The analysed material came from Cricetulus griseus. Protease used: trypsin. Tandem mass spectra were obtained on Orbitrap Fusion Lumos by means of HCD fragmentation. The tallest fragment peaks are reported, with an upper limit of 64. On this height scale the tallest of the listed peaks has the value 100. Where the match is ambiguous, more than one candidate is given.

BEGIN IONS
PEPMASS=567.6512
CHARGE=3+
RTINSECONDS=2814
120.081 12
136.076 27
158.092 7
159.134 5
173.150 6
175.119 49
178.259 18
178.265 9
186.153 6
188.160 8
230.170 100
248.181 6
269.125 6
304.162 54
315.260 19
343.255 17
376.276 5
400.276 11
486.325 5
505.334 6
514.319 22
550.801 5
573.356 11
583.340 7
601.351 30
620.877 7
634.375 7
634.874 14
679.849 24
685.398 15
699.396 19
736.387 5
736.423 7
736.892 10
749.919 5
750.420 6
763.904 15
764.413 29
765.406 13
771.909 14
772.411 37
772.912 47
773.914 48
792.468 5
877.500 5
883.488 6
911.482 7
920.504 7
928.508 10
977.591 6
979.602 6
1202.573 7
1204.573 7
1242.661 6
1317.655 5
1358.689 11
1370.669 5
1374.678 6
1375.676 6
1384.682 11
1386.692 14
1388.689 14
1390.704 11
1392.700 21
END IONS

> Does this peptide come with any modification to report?
Yes, namely a TMT 6/10/11-plex tag on the N-terminus and a TMT 6/10/11-plex tag on K7.

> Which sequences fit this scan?
(tmt)-IGNSYFK(tmt)EER
Conf.: very strong, 99%

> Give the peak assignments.
y1 = 175.119, y2 = 304.162, y6^2 = 550.801, y9 = 1358.689, y9^2 = 679.849, b1 = 343.255, b2 = 400.276, b3 = 514.319, b4 = 601.351, b5 = 764.413, b6 = 911.482, b7^2 = 634.874, b8^2 = 699.396, y1-17 = 158.092, y5-17 = 920.504, b4-18 = 583.340, a1 = 315.260, a3 = 486.325, a4 = 573.356, a5 = 736.423, a6 = 883.488, internal FK(tmt) = 505.334, internal FK(tmt)E = 634.375, imm. F = 120.081, imm. Y = 136.076, cleaved tag = 230.170

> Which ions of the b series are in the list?
b1, b2, b3, b4, b5, b6, b7 and b8.

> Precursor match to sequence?
The m/z calculates to 567.6506, so the error is +1.1 ppm.

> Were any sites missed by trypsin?
The sequence shows 1: after K7.

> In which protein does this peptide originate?
Stress-induced-phosphoprotein 1 (STIP1, O54981), residues 306 to 315 (shared; other genes: 2).